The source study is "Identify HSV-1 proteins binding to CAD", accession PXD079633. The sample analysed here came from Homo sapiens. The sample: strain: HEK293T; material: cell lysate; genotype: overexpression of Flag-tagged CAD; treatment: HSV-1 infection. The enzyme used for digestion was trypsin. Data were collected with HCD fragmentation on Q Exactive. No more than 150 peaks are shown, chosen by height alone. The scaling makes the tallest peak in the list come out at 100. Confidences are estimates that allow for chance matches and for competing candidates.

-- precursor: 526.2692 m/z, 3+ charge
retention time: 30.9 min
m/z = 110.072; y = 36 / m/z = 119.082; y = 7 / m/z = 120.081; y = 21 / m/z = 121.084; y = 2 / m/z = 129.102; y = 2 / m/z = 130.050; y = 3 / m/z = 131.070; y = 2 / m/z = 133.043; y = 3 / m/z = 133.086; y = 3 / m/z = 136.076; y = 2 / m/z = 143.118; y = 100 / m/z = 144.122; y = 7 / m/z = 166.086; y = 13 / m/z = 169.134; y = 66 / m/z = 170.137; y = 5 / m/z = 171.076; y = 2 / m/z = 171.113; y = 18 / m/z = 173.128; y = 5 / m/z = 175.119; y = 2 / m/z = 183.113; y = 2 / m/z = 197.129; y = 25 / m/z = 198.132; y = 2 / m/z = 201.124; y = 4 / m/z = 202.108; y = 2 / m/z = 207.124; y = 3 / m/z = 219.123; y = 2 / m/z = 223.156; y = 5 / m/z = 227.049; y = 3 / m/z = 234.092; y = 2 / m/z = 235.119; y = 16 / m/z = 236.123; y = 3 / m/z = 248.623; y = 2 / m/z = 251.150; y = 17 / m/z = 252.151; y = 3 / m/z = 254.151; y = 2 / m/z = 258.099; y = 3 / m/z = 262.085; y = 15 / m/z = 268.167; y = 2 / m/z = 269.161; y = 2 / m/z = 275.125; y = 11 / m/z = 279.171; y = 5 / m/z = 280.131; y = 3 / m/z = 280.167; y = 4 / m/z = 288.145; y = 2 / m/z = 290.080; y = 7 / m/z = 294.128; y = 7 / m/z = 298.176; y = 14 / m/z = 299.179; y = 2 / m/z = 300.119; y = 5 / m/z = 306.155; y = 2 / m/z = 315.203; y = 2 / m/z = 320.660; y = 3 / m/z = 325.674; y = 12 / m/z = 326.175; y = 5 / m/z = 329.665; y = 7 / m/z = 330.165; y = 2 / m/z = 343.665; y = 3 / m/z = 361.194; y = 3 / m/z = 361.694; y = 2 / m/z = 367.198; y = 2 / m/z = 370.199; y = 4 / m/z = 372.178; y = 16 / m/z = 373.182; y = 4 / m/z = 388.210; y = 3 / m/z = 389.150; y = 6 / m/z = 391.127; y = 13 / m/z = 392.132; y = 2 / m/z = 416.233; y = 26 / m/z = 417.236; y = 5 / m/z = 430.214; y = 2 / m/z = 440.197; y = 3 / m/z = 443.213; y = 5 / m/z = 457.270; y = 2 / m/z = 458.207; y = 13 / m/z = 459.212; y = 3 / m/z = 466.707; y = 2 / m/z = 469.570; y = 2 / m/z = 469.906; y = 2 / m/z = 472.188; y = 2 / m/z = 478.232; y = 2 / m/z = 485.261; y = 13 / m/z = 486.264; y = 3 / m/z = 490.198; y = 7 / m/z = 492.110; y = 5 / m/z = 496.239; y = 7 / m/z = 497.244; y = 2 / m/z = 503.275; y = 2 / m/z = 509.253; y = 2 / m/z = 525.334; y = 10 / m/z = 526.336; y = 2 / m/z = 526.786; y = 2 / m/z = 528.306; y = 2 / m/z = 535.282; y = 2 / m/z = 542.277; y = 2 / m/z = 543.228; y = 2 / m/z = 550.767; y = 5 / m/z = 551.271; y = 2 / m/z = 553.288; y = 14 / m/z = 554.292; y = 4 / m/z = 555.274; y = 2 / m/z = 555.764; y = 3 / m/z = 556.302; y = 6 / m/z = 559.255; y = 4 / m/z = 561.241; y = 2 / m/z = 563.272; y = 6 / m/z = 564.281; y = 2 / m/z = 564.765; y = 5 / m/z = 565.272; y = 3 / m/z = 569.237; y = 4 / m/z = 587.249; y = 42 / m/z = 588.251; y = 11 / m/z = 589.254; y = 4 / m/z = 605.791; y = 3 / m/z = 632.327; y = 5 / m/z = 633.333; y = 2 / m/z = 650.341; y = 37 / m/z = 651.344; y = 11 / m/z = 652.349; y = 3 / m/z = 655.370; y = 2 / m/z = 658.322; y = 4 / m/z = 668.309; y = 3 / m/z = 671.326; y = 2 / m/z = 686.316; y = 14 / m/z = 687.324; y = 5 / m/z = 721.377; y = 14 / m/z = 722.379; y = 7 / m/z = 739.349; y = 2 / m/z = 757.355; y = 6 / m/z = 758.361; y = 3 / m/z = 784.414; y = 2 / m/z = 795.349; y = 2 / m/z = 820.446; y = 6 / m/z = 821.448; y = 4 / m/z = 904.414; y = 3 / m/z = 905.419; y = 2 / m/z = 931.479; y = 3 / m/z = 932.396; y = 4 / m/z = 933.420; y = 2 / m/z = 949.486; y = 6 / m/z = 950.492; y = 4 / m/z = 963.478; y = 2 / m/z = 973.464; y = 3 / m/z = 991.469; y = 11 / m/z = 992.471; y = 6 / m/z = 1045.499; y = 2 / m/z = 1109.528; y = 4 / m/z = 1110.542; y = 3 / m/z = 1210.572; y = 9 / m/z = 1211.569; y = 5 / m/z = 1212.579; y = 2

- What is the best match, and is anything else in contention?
  GLPVTC[Carbamidomethyl]EVAPHHLF - 0.99

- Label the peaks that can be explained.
  110.07 immonium H, 120.08 immonium F, 121.08 immonium F M+1, 133.04 immonium C(cam), 143.12 a(2), 144.12 a(2) M+1, 166.09 y(1), 169.13 internal PV-CO, 170.14 internal PV-CO M+1, 171.11 b(2), 173.13 internal VT-CO, 183.11 internal VT-H2O, 197.13 internal PV, 198.13 internal PV M+1, 201.12 internal VT, 207.12 internal PH-CO, 223.16 internal HL-CO, 234.09 internal TC[Carbamidomethyl]-CO, 235.12 internal PH, 236.12 internal PH M+1, 251.15 internal HL, 262.09 internal TC[Carbamidomethyl], 268.17 b(3), 275.13 internal HH, 279.17 y(2), 280.17 internal PVT-H2O, 290.08 internal C[Carbamidomethyl]E, 298.18 internal PVT, 299.18 internal PVT M+1, 306.16 internal APH, 325.67 y(5)^2, 326.18 y(5)^2 M+1, 361.19 y(6)^2, 361.69 y(6)^2 M+1, 372.18 internal PHH, 373.18 internal PHH M+1, 388.21 internal HHL, 389.15 internal C[Carbamidomethyl]EV, 391.13 internal TC[Carbamidomethyl]E, 392.13 internal TC[Carbamidomethyl]E M+1, 416.23 y(3), 417.24 y(3) M+1, 443.21 internal APHH, 458.21 internal PVTC[Carbamidomethyl], 459.21 internal PVTC[Carbamidomethyl] M+1, 469.57 y(12)^3, 469.91 y(12)^3 M+1, 485.26 internal PHHL, 486.26 internal PHHL M+1, 490.20 internal VTC[Carbamidomethyl]E, 535.28 y(4)-H2O, 553.29 y(4), 554.29 y(4) M+1, 555.27 y(9)^2, 587.25 internal PVTC[Carbamidomethyl]E, 588.25 internal PVTC[Carbamidomethyl]E M+1, 589.25 internal PVTC[Carbamidomethyl]E M+2, 605.79 y(10)^2, 650.34 y(5), 651.34 y(5) M+1, 652.35 y(5) M+2, 686.32 internal PVTC[Carbamidomethyl]EV, 687.32 internal PVTC[Carbamidomethyl]EV M+1, 721.38 y(6), 722.38 y(6) M+1, 739.35 b(7)-H2O, 757.36 b(7), 758.36 b(7) M+1, 820.45 y(7), 821.45 y(7) M+1, 931.48 y(8)-H2O, 949.49 y(8), 950.49 y(8) M+1, 1109.53 y(9), 1210.57 y(10), 1211.57 y(10) M+1, 1212.58 y(10) M+2